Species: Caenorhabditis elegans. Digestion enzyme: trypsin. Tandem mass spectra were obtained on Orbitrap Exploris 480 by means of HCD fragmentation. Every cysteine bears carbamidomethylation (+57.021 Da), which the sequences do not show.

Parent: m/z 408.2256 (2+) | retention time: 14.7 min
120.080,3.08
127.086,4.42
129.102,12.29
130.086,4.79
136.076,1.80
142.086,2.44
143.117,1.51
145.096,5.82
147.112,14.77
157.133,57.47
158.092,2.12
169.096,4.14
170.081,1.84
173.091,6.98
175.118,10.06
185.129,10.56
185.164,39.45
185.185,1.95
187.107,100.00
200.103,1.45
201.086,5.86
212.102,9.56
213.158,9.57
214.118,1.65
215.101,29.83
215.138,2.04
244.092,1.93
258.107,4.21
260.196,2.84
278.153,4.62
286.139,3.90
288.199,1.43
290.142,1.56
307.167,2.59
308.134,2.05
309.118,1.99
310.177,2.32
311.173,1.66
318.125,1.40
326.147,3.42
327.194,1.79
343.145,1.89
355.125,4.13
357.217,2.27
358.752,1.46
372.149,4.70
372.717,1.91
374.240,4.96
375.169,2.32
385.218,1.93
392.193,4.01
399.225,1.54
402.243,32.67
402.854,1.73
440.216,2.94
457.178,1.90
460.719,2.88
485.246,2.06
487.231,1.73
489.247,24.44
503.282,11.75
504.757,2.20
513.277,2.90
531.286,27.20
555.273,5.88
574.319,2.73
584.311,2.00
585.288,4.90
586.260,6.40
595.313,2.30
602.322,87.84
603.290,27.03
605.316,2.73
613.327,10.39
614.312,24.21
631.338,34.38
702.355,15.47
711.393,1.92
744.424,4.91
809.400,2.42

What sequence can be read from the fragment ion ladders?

Charge 2+ and m/z 408.2256 put the neutral mass of the precursor at 814.437 Da.

Take water plus a proton (19.018) as the start and read the y series from the C-terminus:
y1 147.112: +128.094 = K
y2 278.153: +131.041 = M
y3 392.193: +114.040 = N
y4 489.247: +97.054 = P
y5 603.290: +114.043 = N
y6 702.355: +99.065 = V
From the last y ion to the whole peptide (MH+): 113.09 = L/I

The sequence assigned to this spectrum is IVNPNMK, and its computed mass is 814.437 Da. These steps cannot tell L from I.

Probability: 99%
Peaks accounted for: [(129.102, "y1-H2O"), (130.086, "y1-NH3"), (147.112, "y1"), (185.164, "a2"), (213.158, "b2"), (278.153, "y2"), (310.177, "b3-NH3"), (326.147, "int. NPN"), (375.169, "y3-NH3"), (392.193, "y3"), (489.247, "y4"), (586.260, "y5-NH3"), (603.290, "y5"), (702.355, "y6")]